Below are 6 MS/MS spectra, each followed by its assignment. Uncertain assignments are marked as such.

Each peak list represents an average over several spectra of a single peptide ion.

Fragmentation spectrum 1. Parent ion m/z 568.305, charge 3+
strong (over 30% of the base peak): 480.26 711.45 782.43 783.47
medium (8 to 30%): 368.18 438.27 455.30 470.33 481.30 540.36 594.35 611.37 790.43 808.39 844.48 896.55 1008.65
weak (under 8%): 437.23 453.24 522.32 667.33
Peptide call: YFPDATILAL[Label:13C(6)]TTNEK
Certainty: 0.90
Mods: a heavy SILAC label on L10; Elemental formula: C72[13C]6H121N17O25; Explained intensity: 62%; Protein match: Pyruvate kinase I (pykF, P0AD61); Location: 390-404; Organism: Escherichia coli
Assigned peaks:
782.43 → y7
711.45 → y6
783.47 → y7 isotope
790.43 → b7-H2O
808.39 → b7
1008.65 → y9
594.35 → b5
667.33 → a6

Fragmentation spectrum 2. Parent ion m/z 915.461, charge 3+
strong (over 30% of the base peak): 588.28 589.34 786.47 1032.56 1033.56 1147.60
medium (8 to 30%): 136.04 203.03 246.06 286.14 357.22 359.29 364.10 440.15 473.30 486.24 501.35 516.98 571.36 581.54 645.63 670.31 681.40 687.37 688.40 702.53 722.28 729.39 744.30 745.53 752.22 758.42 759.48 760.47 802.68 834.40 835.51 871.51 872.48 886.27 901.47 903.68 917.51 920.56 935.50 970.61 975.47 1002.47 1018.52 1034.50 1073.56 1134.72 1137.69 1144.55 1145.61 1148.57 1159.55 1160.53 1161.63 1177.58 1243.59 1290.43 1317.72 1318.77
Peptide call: TTTTAMVSSIYAEAGLDPTFVN[Deamidated]GGLVK
Certainty: 0.99
Mods: deamidation on N22; Elemental formula: C121H194N28O42S; Explained intensity: 44%; Protein match: UDP-N-acetylmuramate--L-alanine ligase (murC, P17952); Location: 131-157; Organism: Escherichia coli
Assigned peaks:
1032.56 → y10
1147.60 → y11
1033.56 → y10 isotope
589.34 → b6-H2O
588.28 → y6
516.98 → y10++
1148.57 → y11 isotope
359.29 → y3
1317.72 → y13
136.04 → immonium Y
687.37 → y7
917.51 → y9-H2O
975.47 → b10-H2O
1318.77 → y13 isotope
246.06 → y2
473.30 → y5
834.40 → y8
935.50 → y9
286.14 → b3-H2O
203.03 → b2

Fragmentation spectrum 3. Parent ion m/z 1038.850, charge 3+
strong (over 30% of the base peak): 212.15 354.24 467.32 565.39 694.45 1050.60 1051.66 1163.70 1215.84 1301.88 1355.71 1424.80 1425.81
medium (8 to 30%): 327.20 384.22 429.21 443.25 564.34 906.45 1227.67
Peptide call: SVDPNTASPYASYLQYGHIAGIDEIL[Label:13C(6)]EGK
Certainty: 0.60
Alternative assignments: another sequence or form [0.40]
Assigned peaks:
1050.60 → y10
1215.84 → y22++
1163.70 → y11
1051.66 → y10 isotope
1301.88 → y24++
694.45 → y6
565.39 → y5
906.45 → y25+++

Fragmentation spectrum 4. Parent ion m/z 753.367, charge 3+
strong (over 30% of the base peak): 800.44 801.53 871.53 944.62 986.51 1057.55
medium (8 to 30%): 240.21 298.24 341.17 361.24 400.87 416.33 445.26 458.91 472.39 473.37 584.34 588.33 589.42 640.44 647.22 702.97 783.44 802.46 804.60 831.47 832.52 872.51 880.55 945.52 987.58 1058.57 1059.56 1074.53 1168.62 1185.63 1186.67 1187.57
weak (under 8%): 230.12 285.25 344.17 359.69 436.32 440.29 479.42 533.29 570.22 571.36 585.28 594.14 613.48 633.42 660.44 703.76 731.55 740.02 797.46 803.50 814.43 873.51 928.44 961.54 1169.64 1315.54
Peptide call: VVVM[Oxidation]SQGNIEQADAPDQVWR
Certainty: 0.75
Alternative assignments: VVVM[Oxidation]SQGNIEQADAPN[Deamidated]QVWR [0.15]
Assigned peaks for the leading candidate:
800.44 → y6
801.53 → y6 isotope
871.53 → y7
986.51 → y8
944.62 → b9
1057.55 → y9
831.47 → b8
872.51 → y7 isotope
588.33 → y4
1185.63 → y10
987.58 → y8 isotope
832.52 → b8 isotope
400.87 → y6++
1168.62 → y10-NH3
945.52 → b9 isotope
445.26 → b4
298.24 → b3
361.24 → y2
1186.67 → y10 isotope
783.44 → y6-NH3
584.34 → y10-H2O++
416.33 → b8++
589.42 → y4 isotope
814.43 → b8-NH3
571.36 → y4-NH3
344.17 → y2-NH3
660.44 → b6
436.32 → y7++
1169.64 → y10-NH3 isotope

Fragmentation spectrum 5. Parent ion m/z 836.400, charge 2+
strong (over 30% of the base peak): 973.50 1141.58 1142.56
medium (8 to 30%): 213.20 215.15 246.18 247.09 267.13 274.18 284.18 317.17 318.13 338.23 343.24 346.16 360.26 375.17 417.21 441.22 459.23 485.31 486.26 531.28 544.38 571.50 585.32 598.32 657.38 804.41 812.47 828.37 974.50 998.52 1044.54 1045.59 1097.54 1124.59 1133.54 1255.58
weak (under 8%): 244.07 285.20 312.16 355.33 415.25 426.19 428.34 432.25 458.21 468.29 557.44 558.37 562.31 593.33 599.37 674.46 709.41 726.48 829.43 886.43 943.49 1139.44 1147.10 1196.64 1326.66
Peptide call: VDMANPASC[Carbamidomethyl]QL[Label:13C(6)]FGQK
Certainty: 0.99
Mods: carbamidomethylation on C9 and a heavy SILAC label on L11; Elemental formula: C64[13C]6H112N20O23S2; Explained intensity: 47%; Protein match: HTH-type transcriptional regulatory protein TyrR (tyrR, P07604); Location: 102-116; Organism: Escherichia coli
Assigned peaks:
1141.58 → y10
1142.56 → y10 isotope
973.50 → y8
346.16 → b3
1044.54 → y9
571.50 → y10++
1255.58 → y11
598.32 → y5
215.15 → b2
1045.59 → y9 isotope
318.13 → a3
974.50 → y8 isotope
1124.59 → y10-NH3
531.28 → b5
417.21 → b4
562.31 → y10-H2O++
1326.66 → y12
726.48 → y6
886.43 → y7
709.41 → y6-NH3
599.37 → y5 isotope

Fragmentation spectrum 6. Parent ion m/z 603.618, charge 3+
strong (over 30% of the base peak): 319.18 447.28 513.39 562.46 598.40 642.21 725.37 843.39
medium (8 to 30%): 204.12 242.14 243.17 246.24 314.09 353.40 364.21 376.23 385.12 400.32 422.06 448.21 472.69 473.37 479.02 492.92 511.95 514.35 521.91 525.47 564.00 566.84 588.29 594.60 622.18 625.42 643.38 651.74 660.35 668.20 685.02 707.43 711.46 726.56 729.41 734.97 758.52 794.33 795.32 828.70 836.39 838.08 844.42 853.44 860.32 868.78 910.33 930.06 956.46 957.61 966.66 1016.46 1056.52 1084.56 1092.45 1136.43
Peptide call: RQDIESNLQYDAGDKG
Certainty: 0.99
Mods: none; Elemental formula: C74H117N23O30; Explained intensity: 55%; Protein match: Glutamine--fructose-6-phosphate aminotransferase [isomerizing] (glmS, P17169); Location: 232-247; Organism: Escherichia coli
Assigned peaks:
843.39 → b7
562.46 → y6
725.37 → y7
513.39 → b4
447.28 → y5
319.18 → y3
642.21 → b5
400.32 → b3
844.42 → b7 isotope
204.12 → y2
376.23 → y4
479.02 → b8++
711.46 → b6-H2O
853.44 → y8
956.46 → b8
707.43 → y7-H2O
729.41 → b6
1084.56 → b9
643.38 → b5 isotope
625.42 → b5-NH3
514.35 → b4 isotope
966.66 → y9
726.56 → y7 isotope
448.21 → y5 isotope

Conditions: Taxonomy: Escherichia coli. Ions fragmented via HCD. Fragments were measured at unit resolution, so match them within 0.5 m/z.